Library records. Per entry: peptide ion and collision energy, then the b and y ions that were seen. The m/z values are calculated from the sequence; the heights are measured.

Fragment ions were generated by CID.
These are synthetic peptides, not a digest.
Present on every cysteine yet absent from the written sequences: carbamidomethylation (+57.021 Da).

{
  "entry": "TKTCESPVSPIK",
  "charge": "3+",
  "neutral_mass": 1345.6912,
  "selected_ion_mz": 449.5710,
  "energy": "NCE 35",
  "mz": [727.435, 707.303, 640.403, 623.329, 620.271, 600.800, 559.282, 544.258, 543.350, 508.758, 495.732, 491.228, 444.282, 428.742, 402.681, 364.221, 357.250, 354.155, 331.198, 320.705, 310.639, 230.150, 147.113],
  "abundance": [7, 33, 99, 3, 12, 6, 21, 5, 15, 1, 5, 3, 24, 3, 8, 19, 6, 80, 9, 100, 9, 9, 3],
  "ann": ["y7", "b6", "y6", "y11^2+", "b5", "b11^2+", "y10^2+", "b10^2+", "y5", "y9^2+", "b9^2+", "b4", "y4", "y8^2+", "b7^2+", "y7^2+", "y3", "b6^2+", "b3", "y6^2+", "b5^2+", "b2", "y1"]
}

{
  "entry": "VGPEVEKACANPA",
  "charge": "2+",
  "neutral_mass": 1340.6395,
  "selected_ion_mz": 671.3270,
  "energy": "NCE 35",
  "mz": [1155.546, 1041.503, 970.466, 959.461, 860.393, 810.436, 739.398, 731.350, 626.803, 621.793, 611.304, 603.255, 593.282, 578.277, 544.756, 532.218, 521.255, 485.737, 482.261, 430.700, 383.193, 372.188, 301.151],
  "abundance": [100, 19, 11, 9, 26, 11, 5, 11, 16, 11, 11, 7, 69, 20, 1, 6, 3, 1, 9, 2, 7, 3, 7],
  "ann": ["b11", "b10", "b9", "y9", "y8", "b8", "b7", "y7", "b12^2+", "y12^2+", "b6", "y6", "y11^2+", "b11^2+", "y10^2+", "y5", "b10^2+", "b9^2+", "b5", "y8^2+", "b4", "y4", "y3"]
}

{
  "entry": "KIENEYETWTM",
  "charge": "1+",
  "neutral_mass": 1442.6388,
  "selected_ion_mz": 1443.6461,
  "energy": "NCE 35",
  "mz": [1315.551, 1294.595, 1193.547, 1007.468, 906.420, 777.378, 614.314],
  "abundance": [1, 60, 100, 29, 30, 10, 6],
  "ann": ["y10", "b10", "b9", "b8", "b7", "b6", "b5"]
}

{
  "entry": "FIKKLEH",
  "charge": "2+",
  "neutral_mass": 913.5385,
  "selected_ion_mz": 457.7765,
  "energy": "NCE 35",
  "mz": [767.477, 759.476, 654.393, 630.434, 526.298, 517.350, 398.203, 389.255, 384.242, 380.242, 327.700, 315.721, 285.119, 261.160, 259.178, 156.077],
  "abundance": [2, 37, 100, 12, 35, 14, 16, 62, 22, 9, 20, 6, 6, 18, 3, 52],
  "ann": ["y6", "b6", "y5", "b5", "y4", "b4", "y3", "b3", "y6^2+", "b6^2+", "y5^2+", "b5^2+", "y2", "b2", "b4^2+", "y1"]
}

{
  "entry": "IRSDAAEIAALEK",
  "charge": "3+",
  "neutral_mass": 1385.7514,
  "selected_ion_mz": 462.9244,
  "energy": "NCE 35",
  "mz": [998.527, 856.452, 773.440, 743.368, 644.398, 620.830, 614.326, 556.309, 543.289, 531.314, 499.767, 472.251, 428.730, 422.742, 389.239, 387.224, 372.188, 322.703, 307.666, 276.155, 272.148, 270.192, 266.160, 147.113],
  "abundance": [1, 3, 17, 58, 49, 9, 28, 9, 15, 100, 13, 3, 78, 4, 18, 16, 64, 38, 23, 12, 1, 1, 2, 3],
  "ann": ["b10", "b8", "y7", "b7", "y6", "b12^2+", "b6", "b11^2+", "b5", "y5", "b10^2+", "b4", "b8^2+", "y8^2+", "y3", "y7^2+", "b7^2+", "y6^2+", "b6^2+", "y2", "b5^2+", "b2", "y5^2+", "y1"]
}

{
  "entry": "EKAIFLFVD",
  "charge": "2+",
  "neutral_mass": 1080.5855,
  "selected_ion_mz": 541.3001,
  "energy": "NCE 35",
  "mz": [948.555, 849.487, 824.455, 753.418, 702.419, 640.334, 589.334, 493.266, 476.779, 474.781, 442.266, 425.247, 380.182, 329.182, 258.145, 233.113],
  "abundance": [10, 29, 6, 2, 25, 48, 10, 27, 8, 100, 30, 13, 48, 4, 3, 16],
  "ann": ["b8", "b7", "y7", "y6", "b6", "y5", "b5", "y4", "y8^2+", "b8^2+", "b4", "b7^2+", "y3", "b3", "b2", "y2"]
}

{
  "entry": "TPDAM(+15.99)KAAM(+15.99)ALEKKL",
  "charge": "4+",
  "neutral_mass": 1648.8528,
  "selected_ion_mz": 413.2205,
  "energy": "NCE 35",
  "mz": [668.870, 559.834, 517.334, 510.728, 506.927, 495.786, 484.591, 460.268, 446.249, 424.749, 388.292, 385.172, 373.558, 330.655, 314.135, 199.108],
  "abundance": [1, 1, 100, 4, 6, 22, 28, 5, 9, 2, 62, 2, 2, 3, 1, 1],
  "ann": ["y12^2+", "y10^2+", "y4", "b10^2+", "b14^3+", "y9^2+", "y13^3+", "y8^2+", "y12^3+", "y7^2+", "y3", "b4", "y10^3+", "b6^2+", "b3", "b2"]
}

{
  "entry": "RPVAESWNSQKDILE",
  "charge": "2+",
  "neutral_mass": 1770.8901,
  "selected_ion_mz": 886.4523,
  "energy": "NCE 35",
  "mz": [1615.796, 1518.743, 1419.675, 1398.676, 1283.649, 1219.595, 1155.554, 1132.563, 1027.496, 946.484, 940.464, 832.441, 826.421, 812.926, 808.402, 756.384, 745.409, 699.842, 674.823, 642.328, 640.341, 617.350, 610.301, 578.281, 553.309, 514.251, 489.255, 470.735, 424.267, 374.229, 353.230, 254.161],
  "abundance": [1, 6, 2, 4, 12, 6, 57, 2, 17, 3, 33, 4, 26, 88, 4, 100, 3, 79, 1, 8, 10, 9, 1, 2, 18, 3, 1, 11, 6, 1, 5, 2],
  "ann": ["y14", "y13", "y12", "b12", "b11", "y10", "b10", "y9", "b9", "y8", "b8", "y7", "b7", "b14^2+", "y14^2+", "b13^2+", "y6", "b12^2+", "y11^2+", "b11^2+", "b6", "y5", "y10^2+", "b10^2+", "b5", "b9^2+", "y4", "b8^2+", "b4", "y3", "b3", "b2"]
}

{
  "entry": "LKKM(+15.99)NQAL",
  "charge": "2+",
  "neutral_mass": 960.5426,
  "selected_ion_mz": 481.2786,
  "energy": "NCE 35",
  "mz": [848.466, 830.455, 759.418, 720.371, 631.360, 592.276, 517.317, 445.241, 424.737, 415.731, 380.213, 370.281, 360.689, 331.198, 316.183, 242.186, 203.139],
  "abundance": [4, 7, 7, 64, 5, 4, 6, 4, 100, 98, 11, 7, 8, 6, 2, 21, 7],
  "ann": ["y7", "b7", "b6", "y6", "b5", "y5", "b4", "y4", "y7^2+", "b7^2+", "b6^2+", "b3", "y6^2+", "y3", "b5^2+", "b2", "y2"]
}